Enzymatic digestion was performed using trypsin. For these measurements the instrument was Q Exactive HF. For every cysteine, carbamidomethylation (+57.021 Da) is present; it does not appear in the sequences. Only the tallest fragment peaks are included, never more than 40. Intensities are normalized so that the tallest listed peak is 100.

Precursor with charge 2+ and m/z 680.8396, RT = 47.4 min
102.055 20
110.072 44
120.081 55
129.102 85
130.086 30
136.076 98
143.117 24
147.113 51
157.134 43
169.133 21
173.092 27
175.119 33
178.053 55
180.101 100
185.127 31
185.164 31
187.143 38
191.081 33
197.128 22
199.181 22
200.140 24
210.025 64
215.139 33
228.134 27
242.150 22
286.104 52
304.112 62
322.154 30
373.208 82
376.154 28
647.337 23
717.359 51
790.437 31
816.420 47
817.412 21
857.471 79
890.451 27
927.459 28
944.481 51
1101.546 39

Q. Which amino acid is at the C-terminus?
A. The residue is lysine (K).

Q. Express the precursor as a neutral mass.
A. 1359.665 Da, obtained as 2 × (m/z − 1.00728).

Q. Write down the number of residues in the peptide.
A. 12 residues.

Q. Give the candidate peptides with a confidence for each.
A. SDTIQVACLPEK
Assignment confidence: 99%

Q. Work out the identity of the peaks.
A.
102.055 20 Imm-E
110.072 44 ?
120.081 55 ?
129.102 85 y1-H2O
130.086 30 y1-NH3
136.076 98 ?
143.117 24 ?
147.113 51 y1
157.134 43 ?
169.133 21 ?
173.092 27 ?
175.119 33 ?
178.053 55 ?
180.101 100 ?
185.127 31 ?
185.164 31 ?
187.143 38 ?
191.081 33 ?
197.128 22 ?
199.181 22 ?
200.140 24 ?
210.025 64 ?
215.139 33 ?
228.134 27 ?
242.150 22 ?
286.104 52 b3-H2O
304.112 62 b3
322.154 30 ?
373.208 82 y3
376.154 28 ?
647.337 23 ?
717.359 51 y6
790.437 31 ?
816.420 47 y7
817.412 21 ?
857.471 79 ?
890.451 27 ?
927.459 28 y8-NH3
944.481 51 y8
1101.546 39 ?

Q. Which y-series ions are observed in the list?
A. y1, y3, y6, y7 and y8.

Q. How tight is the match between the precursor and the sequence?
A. A theoretical m/z of 680.8425 puts the error at -4.2 ppm.

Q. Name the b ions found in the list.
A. b3.